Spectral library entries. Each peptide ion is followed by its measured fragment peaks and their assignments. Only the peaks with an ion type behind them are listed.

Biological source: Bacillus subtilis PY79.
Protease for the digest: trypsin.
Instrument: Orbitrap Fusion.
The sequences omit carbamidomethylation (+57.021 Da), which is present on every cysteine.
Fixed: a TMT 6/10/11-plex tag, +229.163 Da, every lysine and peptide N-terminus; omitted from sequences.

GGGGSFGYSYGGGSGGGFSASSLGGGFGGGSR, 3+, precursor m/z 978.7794
120.081	33	immonium F
136.076	57	immonium Y
175.119	13	y(1)
230.171	61	intact tag
259.104	6	internal GGGS
416.190	10	y(5)-NH3
433.217	19	y(5)
458.258	12	b(4)
517.295	13	a(5)
527.279	9	b(5)-H2O
545.290	45	b(5)
580.285	9	y(6)
637.306	10	y(7)
664.363	27	a(6)
692.358	46	b(6)
694.328	25	y(8)
734.322	7	y(9)-NH3
749.380	100	b(7)
751.350	86	y(9)
864.434	31	y(10)
884.448	51	a(8)
912.443	72	b(8)
951.466	44	y(11)
971.480	23	a(9)
981.464	39	b(9)-H2O
999.475	62	b(9)
1020.487	6	y(12)-H2O
1038.497	66	y(12)
1109.534	37	y(13)
1134.543	24	a(10)
1144.527	12	b(10)-H2O
1162.538	25	b(10)
1178.557	7	y(14)-H2O
1196.566	58	y(14)
1219.560	20	b(11)
1276.580	11	b(12)
1333.600	6	b(13)
1343.638	10	y(15)
1400.661	9	y(16)
1457.676	7	y(17)
1514.696	9	y(18)
Confidence in the match: 99%